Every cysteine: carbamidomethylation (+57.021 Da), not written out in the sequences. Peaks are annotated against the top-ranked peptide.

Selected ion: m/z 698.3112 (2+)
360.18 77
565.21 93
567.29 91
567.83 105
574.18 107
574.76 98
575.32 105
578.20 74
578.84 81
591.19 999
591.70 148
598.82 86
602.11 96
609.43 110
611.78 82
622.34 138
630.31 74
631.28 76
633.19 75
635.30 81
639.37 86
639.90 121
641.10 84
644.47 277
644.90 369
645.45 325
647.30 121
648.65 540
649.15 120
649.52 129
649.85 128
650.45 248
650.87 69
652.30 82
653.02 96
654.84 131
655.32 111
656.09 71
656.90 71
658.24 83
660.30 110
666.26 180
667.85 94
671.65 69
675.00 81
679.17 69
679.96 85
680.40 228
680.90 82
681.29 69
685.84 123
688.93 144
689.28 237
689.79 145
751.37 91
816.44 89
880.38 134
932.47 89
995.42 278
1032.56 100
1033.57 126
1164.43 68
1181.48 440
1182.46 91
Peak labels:
360.18,y3
591.19,y9^2
622.34,y5
645.45,b5
689.28,precursor-18^2
751.37,y6
880.38,y7
995.42,y8
1181.48,y9
1182.46,y9 13C
Proposed peptides:
- TLWDEEDFQGR: secure
Modified residues: none
Elemental formula: C61H86N16O22
Monoisotopic mass: 1394.6103 Da
Precursor error: -1.7 ppm
Intensity explained: 30%
Bonds covered: 6 of 10
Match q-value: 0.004
From protein: Beta-crystallin A2 (Cryba2, Q9JJV1)
Protein positions: 15-25
Taxon: Mus musculus
Neutral mass: 1394.608 Da
Order not shown by the fragments: T1-L2, D7-F8, Q9-R11

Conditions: This one is from Mus musculus. Proteolysis: trypsin. Run on Orbitrap Eclipse, fragmented with CID. Fragment tolerance: 0.5 m/z.